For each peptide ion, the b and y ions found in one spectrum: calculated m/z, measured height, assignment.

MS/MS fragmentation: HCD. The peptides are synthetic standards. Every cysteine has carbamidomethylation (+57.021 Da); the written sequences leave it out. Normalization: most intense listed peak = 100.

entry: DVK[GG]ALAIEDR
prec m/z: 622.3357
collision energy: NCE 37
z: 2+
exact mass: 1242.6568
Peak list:
175.119 : 29 y1 | 215.103 : 3 b2 | 290.146 : 18 y2 |
419.188 : 13 y3 | 457.241 : 14 b3 | 515.288 : 2 y8(2+) |
528.278 : 3 b4 | 532.273 : 17 y4 | 603.310 : 50 y5 |
641.362 : 1 b5 | 716.394 : 65 y6 | 787.431 : 100 y7 |
1029.569 : 21 y8

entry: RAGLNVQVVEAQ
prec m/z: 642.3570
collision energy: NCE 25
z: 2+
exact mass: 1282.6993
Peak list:
147.076 : 100 y1 | 218.114 : 98 y2 | 306.185 : 5 b6(2+) |
347.156 : 26 y3 | 370.214 : 15 b7(2+) | 398.251 : 3 b4 |
419.748 : 55 b8(2+) | 446.225 : 22 y4 | 469.283 : 51 b9(2+) |
512.294 : 5 b5 | 533.804 : 47 b10(2+) | 545.293 : 7 y5 |
569.322 : 15 b11(2+) | 611.362 : 15 b6 | 673.352 : 5 y6 |
739.421 : 39 b7 | 838.489 : 78 b8 | 937.558 : 86 b9 |
1066.600 : 88 b10 | 1137.637 : 70 b11

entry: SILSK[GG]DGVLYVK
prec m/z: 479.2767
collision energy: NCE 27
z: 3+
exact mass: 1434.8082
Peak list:
147.113 : 16 y1 | 201.123 : 49 b2 | 246.181 : 16 y2 |
261.668 : 3 y4(2+) | 314.207 : 5 b3 | 409.245 : 20 y3 |
518.295 : 25 y8(2+) | 522.329 : 32 y4 | 561.811 : 59 y9(2+) |
618.353 : 100 y10(2+) | 621.397 : 4 y5 | 674.895 : 1 y11(2+) |
678.419 : 19 y6 | 793.445 : 34 y7 | 815.426 : 1 b7 |
914.494 : 2 b8 | 1035.583 : 7 y8 | 1122.615 : 6 y9

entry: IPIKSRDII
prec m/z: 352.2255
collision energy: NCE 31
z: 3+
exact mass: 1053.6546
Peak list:
132.102 : 10 y1 | 211.144 : 11 b2 | 366.224 : 4 y6(2+) |
405.745 : 6 b7(2+) | 422.766 : 3 y7(2+) | 471.293 : 15 y8(2+) |
516.314 : 3 y4 | 603.346 : 31 y5 | 731.441 : 100 y6 |
810.483 : 2 b7 | 844.525 : 35 y7

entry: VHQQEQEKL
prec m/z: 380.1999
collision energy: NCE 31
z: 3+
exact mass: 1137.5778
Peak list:
132.102 : 11 y1 | 183.100 : 3 b3(2+) | 237.135 : 100 b2 |
260.197 : 35 y2 | 365.193 : 52 b3 | 389.239 : 12 y3 |
493.252 : 17 b4 | 517.298 : 5 y4 | 622.294 : 6 b5

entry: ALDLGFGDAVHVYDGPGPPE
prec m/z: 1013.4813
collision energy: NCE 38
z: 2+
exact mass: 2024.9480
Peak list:
148.060 : 2 y1 | 185.128 : 26 b2 | 245.113 : 79 y2 |
300.155 : 52 b3 | 342.166 : 100 y3 | 399.187 : 6 y4 |
413.239 : 1 b4 | 470.261 : 5 b5 | 496.240 : 10 y5 |
553.262 : 6 y6 | 617.329 : 2 b6 | 674.351 : 1 b7 |
789.378 : 2 b8 | 807.365 : 2 y16(2+) | 831.352 : 2 y8 |
860.415 : 4 b9 | 959.483 : 3 b10 | 1067.479 : 4 y10 |
1096.542 : 11 b11 | 1195.611 : 5 b12 | 1358.674 : 2 b13 |
1473.701 : 2 b14 | 1530.722 : 2 b15 | 1684.797 : 1 b17

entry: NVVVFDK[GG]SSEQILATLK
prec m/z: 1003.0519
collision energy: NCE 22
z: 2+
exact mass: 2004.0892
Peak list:
147.113 : 8 y1 | 214.119 : 27 b2 | 260.197 : 19 y2 |
313.187 : 94 b3 | 361.245 : 43 y3 | 412.255 : 79 b4 |
432.282 : 42 y4 | 545.366 : 35 y5 | 559.324 : 17 b5 |
658.450 : 11 y6 | 786.508 : 19 y7 | 797.428 : 31 y13(2+) |
846.962 : 98 y14(2+) | 896.496 : 100 y15(2+) | 916.489 : 36 b7 |
946.030 : 43 y16(2+) | 1089.615 : 74 y10 | 1331.753 : 33 y11 |
1446.780 : 42 y12 | 1573.822 : 20 b13 | 1593.848 : 78 y13 |
1692.917 : 26 y14

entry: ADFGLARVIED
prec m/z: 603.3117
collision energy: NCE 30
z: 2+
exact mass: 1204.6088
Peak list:
134.045 : 34 y1 | 187.071 : 24 b2 | 263.087 : 13 y2 |
366.195 : 8 b7(2+) | 391.161 : 9 b4 | 631.341 : 11 y5 |
702.378 : 78 y6 | 731.383 : 18 b7 | 815.462 : 31 y7 |
830.452 : 32 b8 | 872.484 : 100 y8 | 943.536 : 45 b9 |
1019.552 : 26 y9 | 1072.579 : 15 b10

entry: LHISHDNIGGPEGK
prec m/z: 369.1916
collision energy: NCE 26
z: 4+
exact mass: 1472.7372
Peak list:
147.113 : 8 y1 | 204.134 : 18 y2 | 215.618 : 35 y4(2+) |
235.122 : 3 b6(3+) | 244.129 : 6 y5(2+) | 251.150 : 19 b2 |
294.666 : 1 b5(2+) | 333.177 : 12 y3 | 352.180 : 10 b6(2+) |
364.234 : 3 b3 | 409.201 : 100 b7(2+) | 430.230 : 18 y4 |
465.743 : 9 b8(2+) | 487.251 : 14 y5 | 494.254 : 15 b9(2+) |
522.765 : 16 b10(2+) | 544.273 : 12 y6 | 703.352 : 2 b6 |
817.395 : 7 b7

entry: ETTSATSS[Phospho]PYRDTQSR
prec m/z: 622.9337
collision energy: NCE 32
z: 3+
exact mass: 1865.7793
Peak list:
175.119 : 37 y1 | 231.098 : 31 b2 | 491.257 : 25 y4 |
511.754 : 100 y8(2+) | 595.253 : 17 y9(2+) | 606.284 : 15 y5 |
638.770 : 23 y10(2+) | 689.293 : 85 y11(2+) | 724.812 : 62 y12(2+) |
768.328 : 57 y13(2+) | 818.852 : 44 y14(2+)

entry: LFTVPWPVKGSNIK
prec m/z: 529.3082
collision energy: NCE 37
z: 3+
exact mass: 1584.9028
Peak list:
147.113 : 4 y1 | 260.197 : 2 y2 | 261.160 : 12 b2 |
362.207 : 4 b3 | 374.240 : 2 y3 | 421.758 : 18 y8(2+) |
461.272 : 2 y4 | 514.798 : 9 y9(2+) | 518.293 : 15 y5 |
563.324 : 20 y10(2+) | 612.859 : 3 y11(2+) | 646.388 : 18 y6 |
745.457 : 6 y7 | 842.509 : 100 y8 | 1028.589 : 7 y9 |
1125.646 : 18 b10